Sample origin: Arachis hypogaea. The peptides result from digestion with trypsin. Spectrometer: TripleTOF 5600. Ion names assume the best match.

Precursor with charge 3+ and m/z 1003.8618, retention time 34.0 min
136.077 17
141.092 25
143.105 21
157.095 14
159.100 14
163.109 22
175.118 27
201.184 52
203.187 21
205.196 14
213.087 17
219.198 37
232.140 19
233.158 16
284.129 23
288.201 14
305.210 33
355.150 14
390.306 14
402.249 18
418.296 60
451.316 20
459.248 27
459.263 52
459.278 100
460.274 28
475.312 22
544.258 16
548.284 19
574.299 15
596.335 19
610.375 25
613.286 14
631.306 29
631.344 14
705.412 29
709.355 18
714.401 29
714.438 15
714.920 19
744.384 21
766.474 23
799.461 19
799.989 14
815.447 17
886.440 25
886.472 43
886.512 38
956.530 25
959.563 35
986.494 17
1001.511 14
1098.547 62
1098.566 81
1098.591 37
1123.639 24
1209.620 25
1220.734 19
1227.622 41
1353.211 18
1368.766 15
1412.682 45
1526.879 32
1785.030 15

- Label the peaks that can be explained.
  136.077,Imm-Y
175.118,y1
213.087,internal PD
232.140,y2
284.129,internal PDA
305.210,intact tag
390.306,a1
402.249,y4
418.296,b1
459.263,y5
460.274,y5 M+1
475.312,b2
574.299,y6
610.375,a3
631.306,y7
705.412,b7-H2O++
714.438,b7++
744.384,y8
766.474,internal GYK[+304.2054]L
799.461,b9++
815.447,y9
886.472,y10
956.530,b12++
1001.511,y11
1098.547,y12
1209.620,y13-H2O
1227.622,y13
1412.682,y15
1526.879,b8

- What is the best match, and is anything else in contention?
  [+304.2054]-LGYK[+304.2054]LEDVAGQEPDAALGN[+0.9840]GGLGR - firm, 98%

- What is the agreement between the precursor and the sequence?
  Error -13.0 ppm vs. calculated m/z 1003.8749.